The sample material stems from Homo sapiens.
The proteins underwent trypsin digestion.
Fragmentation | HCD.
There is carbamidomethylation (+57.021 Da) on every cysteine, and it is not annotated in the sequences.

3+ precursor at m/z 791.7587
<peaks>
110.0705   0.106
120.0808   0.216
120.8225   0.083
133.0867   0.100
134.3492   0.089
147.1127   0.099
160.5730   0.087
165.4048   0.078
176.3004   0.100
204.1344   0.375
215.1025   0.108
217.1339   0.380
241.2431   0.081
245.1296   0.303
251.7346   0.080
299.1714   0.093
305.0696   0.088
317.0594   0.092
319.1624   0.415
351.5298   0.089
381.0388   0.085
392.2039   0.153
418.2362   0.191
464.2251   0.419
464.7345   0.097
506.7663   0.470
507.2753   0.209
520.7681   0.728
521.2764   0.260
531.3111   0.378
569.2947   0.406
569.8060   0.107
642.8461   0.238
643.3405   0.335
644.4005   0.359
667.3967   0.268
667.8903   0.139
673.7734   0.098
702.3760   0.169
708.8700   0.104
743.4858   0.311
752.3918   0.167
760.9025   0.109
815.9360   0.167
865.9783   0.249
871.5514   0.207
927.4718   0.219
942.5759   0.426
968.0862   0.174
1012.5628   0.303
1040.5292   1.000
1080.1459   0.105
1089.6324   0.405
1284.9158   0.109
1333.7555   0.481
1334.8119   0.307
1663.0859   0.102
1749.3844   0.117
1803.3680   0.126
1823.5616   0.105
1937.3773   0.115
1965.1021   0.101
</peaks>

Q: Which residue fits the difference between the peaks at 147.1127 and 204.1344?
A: The interval measures 57.0217 and matches glycine (G), residue mass 57.0215.

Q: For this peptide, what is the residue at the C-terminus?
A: K (lysine).

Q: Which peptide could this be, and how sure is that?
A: VDSHFRQGIPFFAQVLLVDGK (firm, 99%)

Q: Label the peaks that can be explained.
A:
147.1127  y(1)
204.1344  y(2)
319.1624  y(3)
418.2362  y(4)
531.3111  y(5)
644.4005  y(6)
942.5759  y(9)
1089.6324  y(10)
1333.7555  y(12)
215.1025  b(2)
464.2251  b(8)++
1040.5292  b(9)
520.7681  b(9)++
569.2947  b(10)++
217.1339  int PF-CO
245.1296  int PF
299.1714  int QGI
110.0705  imm H
120.0808  imm F